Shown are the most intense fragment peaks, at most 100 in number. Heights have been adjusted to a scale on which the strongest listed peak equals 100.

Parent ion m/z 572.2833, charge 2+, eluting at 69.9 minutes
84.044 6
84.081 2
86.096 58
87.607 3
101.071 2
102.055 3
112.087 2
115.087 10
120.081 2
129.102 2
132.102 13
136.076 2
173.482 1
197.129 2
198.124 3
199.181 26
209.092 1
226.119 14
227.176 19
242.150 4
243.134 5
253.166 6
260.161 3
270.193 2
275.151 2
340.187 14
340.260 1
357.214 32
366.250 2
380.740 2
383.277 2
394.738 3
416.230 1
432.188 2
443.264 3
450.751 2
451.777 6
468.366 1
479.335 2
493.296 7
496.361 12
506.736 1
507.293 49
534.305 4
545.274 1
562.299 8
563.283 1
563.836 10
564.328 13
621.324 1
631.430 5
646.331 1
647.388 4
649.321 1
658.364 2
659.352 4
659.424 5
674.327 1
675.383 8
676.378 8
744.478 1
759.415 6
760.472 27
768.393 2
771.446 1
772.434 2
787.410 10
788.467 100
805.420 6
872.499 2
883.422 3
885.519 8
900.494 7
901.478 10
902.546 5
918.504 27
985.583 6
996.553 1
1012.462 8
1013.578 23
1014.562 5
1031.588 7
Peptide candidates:
1) KLYTDFDEI (90%)
Formula: C53H78N10O18; Precursor error: +2.2 ppm; Bond coverage: 4 of 8; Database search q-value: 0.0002; Taxon: Homo sapiens
What each peak is: 84.044 [immonium E-H2O] | 84.081 [immonium K-NH3] | 86.096 [immonium L/I] | 102.055 [immonium E] | 120.081 [immonium F] | 132.102 [y1] | 136.076 [immonium Y] | 243.134 [y2-H2O] | 506.736 [b8^2] | 621.324 [b5] | 768.393 [b6] | 883.422 [b7] | 1012.462 [b8]
Likely also present: ILIRYEPQL/2 at m/z 572.84, with 227.176 [b2] | 260.161 [y2] | 340.260 [b3] | 357.214 [y3] | 496.361 [b4] | 649.321 [y5] | 659.424 [b5] | 788.467 [b6] | 805.420 [y6] | 885.519 [b7] | 918.504 [y7] | 1013.578 [b8] | 1031.588 [y8]

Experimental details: The sample originates from Homo sapiens. Recorded for this sample: run type: fraction series; strain: SK-N-MC expressing HLA-A*02:01; material: cells; health: Ewing sarcoma; treatment: interferon gamma; dose: 100 IU/mL; time: 24 h; extract: HLA class I peptides (bb7.2 immunoprecipitation); fraction: 3. The peptides went into the measurement without being digested by a protease. These are HCD spectra acquired on Orbitrap Fusion.